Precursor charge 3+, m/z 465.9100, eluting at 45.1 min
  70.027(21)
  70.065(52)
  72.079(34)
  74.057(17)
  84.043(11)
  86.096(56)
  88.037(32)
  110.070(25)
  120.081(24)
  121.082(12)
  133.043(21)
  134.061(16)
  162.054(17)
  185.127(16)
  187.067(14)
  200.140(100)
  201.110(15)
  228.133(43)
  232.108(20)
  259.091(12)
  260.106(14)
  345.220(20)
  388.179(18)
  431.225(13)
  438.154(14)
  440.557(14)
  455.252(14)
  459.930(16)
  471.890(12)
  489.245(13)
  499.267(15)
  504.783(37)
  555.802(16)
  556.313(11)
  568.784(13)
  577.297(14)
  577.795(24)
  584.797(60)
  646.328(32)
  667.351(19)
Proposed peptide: NLC(+57.02)VELGQHGIR (probable, 90%)
Chemical formula: C58H98N20O18S | Precursor mass error: -0.5 ppm | Explained intensity: 50% | Bonds covered: 5 of 11 | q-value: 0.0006 | Order not fixed by the main ion series: N1-L2, E5-L6, G7-H9, G10-R12
Fragment annotation:
72.079	Imm-V
84.043	Imm-E-H2O
86.096	Imm-L/I
110.070	Imm-H
133.043	Imm-C(cam)
200.140	a2
228.133	b2
232.108	internal C(+57.02)V-CO
260.106	internal C(+57.02)V
345.220	y3
455.252	y8++
504.783	y9++
584.797	y10++
667.351	y6

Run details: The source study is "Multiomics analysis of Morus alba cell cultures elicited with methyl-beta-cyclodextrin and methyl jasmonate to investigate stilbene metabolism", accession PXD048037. The sample was sourced from Morus alba. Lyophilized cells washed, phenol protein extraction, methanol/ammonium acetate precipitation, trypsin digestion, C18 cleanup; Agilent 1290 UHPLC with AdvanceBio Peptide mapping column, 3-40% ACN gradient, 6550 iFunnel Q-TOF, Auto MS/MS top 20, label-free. Recorded for this sample: material: suspension culture cells; extract: total protein, phenol extraction, tryptic digest; time: 48 h. Digested with trypsin. Tandem mass spectra were obtained on 6550 iFunnel Q-TOF LC/MS by means of CID fragmentation.